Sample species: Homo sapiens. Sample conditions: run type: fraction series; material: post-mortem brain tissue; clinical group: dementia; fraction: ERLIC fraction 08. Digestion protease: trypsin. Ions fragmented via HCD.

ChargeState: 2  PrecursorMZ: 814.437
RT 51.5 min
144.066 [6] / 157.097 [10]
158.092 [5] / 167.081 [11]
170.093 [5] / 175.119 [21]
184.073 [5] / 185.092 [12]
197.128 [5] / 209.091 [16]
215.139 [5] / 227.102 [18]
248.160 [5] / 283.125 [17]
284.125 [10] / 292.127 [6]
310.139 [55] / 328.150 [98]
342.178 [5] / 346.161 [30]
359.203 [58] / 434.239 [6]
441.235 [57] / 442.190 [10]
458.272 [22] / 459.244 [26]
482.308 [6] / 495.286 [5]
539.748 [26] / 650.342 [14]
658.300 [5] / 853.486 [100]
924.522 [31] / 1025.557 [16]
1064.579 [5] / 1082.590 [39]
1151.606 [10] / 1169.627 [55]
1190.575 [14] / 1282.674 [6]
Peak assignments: 144.066 b1, 157.097 int. GV, 158.092 y1-17, 167.081 int. PS-18, 175.119 y1, 185.092 int. PS, 197.128 int. VP, 215.139 int. TL, 227.102 b2-18, 328.150 b3-18, 342.178 y3-17, 346.161 b3, 359.203 y3, 441.235 b4-18, 458.272 y4, 459.244 b4, 853.486 y9, 924.522 y10, 1025.557 y11, 1064.579 y12-18, 1082.590 y12, 1151.606 y13-18, 1169.627 y13
Possible identities:
1. [Acetyl]-TTTLSGTAPAAGVVPSR: secure, 99%
Calculated monoisotopic mass: 1626.8577 Da; Intensity explained: 75%; From protein: Microtubule-associated protein 4 (MAP4, P27816); Protein's organism: Homo sapiens; Order taken from the database: P9-V13, P15-S16